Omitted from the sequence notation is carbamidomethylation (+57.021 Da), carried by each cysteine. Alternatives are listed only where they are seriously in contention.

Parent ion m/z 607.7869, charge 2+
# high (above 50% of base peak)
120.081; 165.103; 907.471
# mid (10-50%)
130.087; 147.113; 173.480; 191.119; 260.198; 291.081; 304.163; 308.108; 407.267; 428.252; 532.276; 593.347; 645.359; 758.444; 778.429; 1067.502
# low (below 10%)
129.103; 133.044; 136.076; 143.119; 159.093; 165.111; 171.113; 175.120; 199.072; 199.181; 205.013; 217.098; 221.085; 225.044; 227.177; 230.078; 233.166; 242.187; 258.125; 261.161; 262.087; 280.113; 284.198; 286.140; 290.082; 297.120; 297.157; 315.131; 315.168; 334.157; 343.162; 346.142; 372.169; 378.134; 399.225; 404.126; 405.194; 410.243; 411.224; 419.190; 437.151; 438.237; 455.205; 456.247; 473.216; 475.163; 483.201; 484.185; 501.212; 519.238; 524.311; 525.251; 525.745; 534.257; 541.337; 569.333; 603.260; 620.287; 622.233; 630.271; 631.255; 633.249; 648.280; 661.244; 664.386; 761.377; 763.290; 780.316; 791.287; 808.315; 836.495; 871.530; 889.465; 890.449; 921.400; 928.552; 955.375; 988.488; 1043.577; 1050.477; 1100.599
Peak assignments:
- y1 +K, 147.113
- y2 +I, 260.198
- y3 +F, 407.267
- y4 +W, 593.347
- y5 +A, 664.386
- y6 +N, 778.429
- y7 +E, 907.471
- y8 +C, 1067.502
- y8^2+, 534.257
- b2 +FC, 308.108
- b3 +E, 437.151
- b5 +NA, 622.233
- b6 +W, 808.315
- b7 +F, 955.375
- y1-H2O, 129.103
- y1-NH3, 130.087
- y2-H2O, 242.187
- y7-H2O, 889.465
- y7-NH3, 890.449
- y8-NH3, 1050.477
- y8-H2O^2+, 525.251
- y8-NH3^2+, 525.745
- b6-NH3, 791.287
- a2, 280.113
- a6, 780.316
- int(FI-CO), 233.166
- int(AW), 258.125
- int(FI), 261.161
- int(CE-CO), 262.087
- int(CE), 290.082
- int(ENA-H2O), 297.120
- int(ENA), 315.131
- int(WF), 334.157
- int(NAW), 372.169
- int(CEN), 404.126
- int(AWF), 405.194
- int(CENA), 475.163
- int(ENAW), 501.212
- int(NAWF), 519.238
- F immonium, 120.081
- C(cam) immonium, 133.044
- W immonium, 159.093
Putative IDs:
#1 FCENAWFIK - 0.99
Mods: only the fixed ones; Monoisotopic mass: 1213.5590 Da; Mass error: +0.2 ppm; Bond coverage: 8 of 8; Stretches of unproven order: none

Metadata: In terms of species, the sample is from Nitratidesulfovibrio vulgaris str. Hildenborough. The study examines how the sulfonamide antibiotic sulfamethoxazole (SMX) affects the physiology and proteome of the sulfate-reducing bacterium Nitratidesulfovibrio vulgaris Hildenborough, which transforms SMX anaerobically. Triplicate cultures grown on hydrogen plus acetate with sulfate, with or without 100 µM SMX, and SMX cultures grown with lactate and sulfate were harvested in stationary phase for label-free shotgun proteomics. Sample conditions: strain: Hildenborough DSM 644; material: whole cell pellet; treatment: no sulfamethoxazole; dose: 0 µM; medium: hydrogen, acetate, sulfate; time: day 31, late stationary phase; extract: tryptic digest of crude extract. The digestion used trypsin. Mass spectrometer Orbitrap Fusion, fragmentation HCD.